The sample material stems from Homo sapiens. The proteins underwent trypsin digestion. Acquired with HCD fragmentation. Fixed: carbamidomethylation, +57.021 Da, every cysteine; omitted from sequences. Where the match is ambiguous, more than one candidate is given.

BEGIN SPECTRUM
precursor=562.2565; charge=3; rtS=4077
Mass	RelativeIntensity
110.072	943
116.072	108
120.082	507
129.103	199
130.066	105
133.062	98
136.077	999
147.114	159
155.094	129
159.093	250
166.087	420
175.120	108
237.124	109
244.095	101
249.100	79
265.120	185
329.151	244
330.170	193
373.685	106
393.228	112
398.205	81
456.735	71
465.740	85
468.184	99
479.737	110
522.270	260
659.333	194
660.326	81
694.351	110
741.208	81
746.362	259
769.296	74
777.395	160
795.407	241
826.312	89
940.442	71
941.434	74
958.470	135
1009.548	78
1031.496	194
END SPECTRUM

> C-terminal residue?
Arginine (R).

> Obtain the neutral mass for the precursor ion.
A neutral mass of 1683.748 Da follows from (m/z − 1.00728) × 3.

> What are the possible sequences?
1. HQDSWN[Deamidated]GLSHEAFR (99%)

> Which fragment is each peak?
110.07,imm. H
120.08,imm. F
159.09,imm. W
175.12,y1
244.10,internal QD
249.10,b2-NH3
330.17,y5++
373.69,y6++
393.23,y3
468.18,b4
522.27,y4
659.33,y5
746.36,y6
769.30,b6
826.31,b7
1031.50,y9